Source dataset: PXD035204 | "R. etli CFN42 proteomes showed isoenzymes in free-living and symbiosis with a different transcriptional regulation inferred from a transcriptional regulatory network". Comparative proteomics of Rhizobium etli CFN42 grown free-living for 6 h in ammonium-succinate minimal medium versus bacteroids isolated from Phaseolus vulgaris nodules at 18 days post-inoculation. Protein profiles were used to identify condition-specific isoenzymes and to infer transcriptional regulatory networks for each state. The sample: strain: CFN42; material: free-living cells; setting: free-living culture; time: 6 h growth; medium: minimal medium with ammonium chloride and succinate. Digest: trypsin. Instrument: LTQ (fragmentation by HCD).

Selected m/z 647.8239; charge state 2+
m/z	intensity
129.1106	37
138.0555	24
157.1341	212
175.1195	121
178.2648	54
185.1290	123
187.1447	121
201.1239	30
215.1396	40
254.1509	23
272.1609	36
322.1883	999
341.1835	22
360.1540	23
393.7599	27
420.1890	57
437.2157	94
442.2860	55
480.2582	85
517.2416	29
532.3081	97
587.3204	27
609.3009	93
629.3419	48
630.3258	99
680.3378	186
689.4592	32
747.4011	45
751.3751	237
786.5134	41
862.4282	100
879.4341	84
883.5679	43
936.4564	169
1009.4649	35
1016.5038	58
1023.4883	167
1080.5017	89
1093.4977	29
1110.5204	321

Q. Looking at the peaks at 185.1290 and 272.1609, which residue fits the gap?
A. Spacing 87.0319 -> serine (S), residue mass 87.0320.

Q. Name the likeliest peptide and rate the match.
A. ALSSGQAAESFAR
P(correct): 99%

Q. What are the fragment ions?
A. 157.1341 (a2); 175.1195 (y1); 185.1290 (b2); 201.1239 (internal-LS); 254.1509 (b3-H2O); 272.1609 (b3); 341.1835 (b4-H2O); 360.1540 (internal-SSGQ); 480.2582 (y4); 609.3009 (y5); 680.3378 (y6); 751.3751 (y7); 879.4341 (y8); 936.4564 (y9); 1023.4883 (y10); 1093.4977 (y11-NH3); 1110.5204 (y11)